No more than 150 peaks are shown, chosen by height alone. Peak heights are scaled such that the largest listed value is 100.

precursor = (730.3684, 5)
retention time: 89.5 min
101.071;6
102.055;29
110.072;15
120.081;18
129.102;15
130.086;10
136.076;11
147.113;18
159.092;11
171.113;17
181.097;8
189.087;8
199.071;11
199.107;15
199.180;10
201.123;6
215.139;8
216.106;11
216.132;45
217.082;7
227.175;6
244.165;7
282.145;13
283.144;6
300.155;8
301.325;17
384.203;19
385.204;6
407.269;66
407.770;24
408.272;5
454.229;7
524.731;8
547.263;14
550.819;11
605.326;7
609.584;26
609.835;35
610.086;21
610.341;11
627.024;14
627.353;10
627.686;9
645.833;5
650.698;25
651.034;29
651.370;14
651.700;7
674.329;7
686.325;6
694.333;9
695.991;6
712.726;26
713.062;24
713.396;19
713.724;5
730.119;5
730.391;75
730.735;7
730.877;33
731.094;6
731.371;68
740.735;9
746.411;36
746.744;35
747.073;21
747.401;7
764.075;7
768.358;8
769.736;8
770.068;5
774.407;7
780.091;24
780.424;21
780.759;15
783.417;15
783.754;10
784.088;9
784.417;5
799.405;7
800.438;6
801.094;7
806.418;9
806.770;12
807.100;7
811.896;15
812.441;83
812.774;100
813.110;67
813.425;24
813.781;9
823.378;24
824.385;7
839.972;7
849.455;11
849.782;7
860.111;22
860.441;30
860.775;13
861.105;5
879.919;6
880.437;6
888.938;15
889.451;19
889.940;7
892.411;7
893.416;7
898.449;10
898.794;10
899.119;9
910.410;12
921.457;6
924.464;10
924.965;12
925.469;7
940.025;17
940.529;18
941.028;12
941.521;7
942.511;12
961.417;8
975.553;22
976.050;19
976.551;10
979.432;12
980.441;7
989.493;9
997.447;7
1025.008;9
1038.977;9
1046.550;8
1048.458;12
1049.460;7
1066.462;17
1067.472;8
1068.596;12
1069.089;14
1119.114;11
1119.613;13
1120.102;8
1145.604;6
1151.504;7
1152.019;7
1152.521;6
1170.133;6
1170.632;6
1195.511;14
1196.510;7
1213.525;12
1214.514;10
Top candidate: VFHYFESSSEPTTWASIIRHGDATDVRGIIQK
Match probability: 99%
PTMs: none; Calculated monoisotopic mass: 3646.8168 Da; Error: -3.1 ppm; Protein match: Focal adhesion kinase 1 (Ptk2, P34152); Taxon: Mus musculus; Residues the ladder does not order: V1-H3, S9-E10, S16-I17, R19-D22, A23-D25, V26-Q31
Identified fragments: Q immonium = 101.071; E immonium = 102.055; H immonium = 110.072; F immonium = 120.081; y1-H2O = 129.102; y1-NH3 = 130.086; Y immonium = 136.076; y1 = 147.113; W immonium = 159.092; GI internal = 171.113; PT-H2O internal = 181.097; ES-CO internal = 189.087; ES-H2O internal = 199.071; PT internal = 199.107; II-CO internal = 199.180; SI internal = 201.123; ES internal = 217.082; II internal = 227.175; PTT-H2O internal = 282.145; PTT internal = 300.155; b3 = 384.203; b3 isotope = 385.204; y7 2+ = 407.269; y7 2+ isotope = 407.770; y7 2+ 2nd isotope = 408.272; b4 = 547.263; y10 2+ = 550.819; y17 3+ = 627.024; y17 3+ isotope = 627.353; y17 3+ 2nd isotope = 627.686; y18 3+ = 650.698; y18 3+ isotope = 651.034; y18 3+ 2nd isotope = 651.370; y18 3+ 3rd isotope = 651.700; b5 = 694.333; y19 3+ = 712.726; y19 3+ isotope = 713.062; y19 3+ 2nd isotope = 713.396; y20 3+ = 746.411; y20 3+ isotope = 746.744; y20 3+ 2nd isotope = 747.073; y20 3+ 3rd isotope = 747.401; y21 3+ = 780.091; y21 3+ isotope = 780.424; y21 3+ 2nd isotope = 780.759; y14 2+ = 783.417; y22 3+ = 812.441; y22 3+ isotope = 812.774; y22 3+ 2nd isotope = 813.110; b6 = 823.378; b6 isotope = 824.385; y15 2+ = 839.972; b7-H2O = 892.411; b7-H2O isotope = 893.416; b7 = 910.410; y17 2+ = 940.025; y17 2+ isotope = 940.529; y17 2+ 2nd isotope = 941.028; y18 2+ = 975.553; y18 2+ isotope = 976.050; y18 2+ 2nd isotope = 976.551; b8-H2O = 979.432; b8-H2O isotope = 980.441; b8 = 997.447; b9-H2O = 1066.462; b9-H2O isotope = 1067.472; y19 2+ = 1068.596; y19 2+ isotope = 1069.089; y20 2+ = 1119.114; y20 2+ isotope = 1119.613; b10-H2O = 1195.511; b10-H2O isotope = 1196.510; b10 = 1213.525

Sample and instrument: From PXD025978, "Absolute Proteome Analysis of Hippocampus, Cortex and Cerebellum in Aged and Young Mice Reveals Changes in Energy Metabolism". Material from Mus musculus was analysed. Experimental condition: strain: C57BL/10J; extract: SDS lysate, MED FASP LysC and trypsin digest. The proteins were cleaved with trypsin. Instrument used: Q Exactive HF. Fragmentation used: HCD.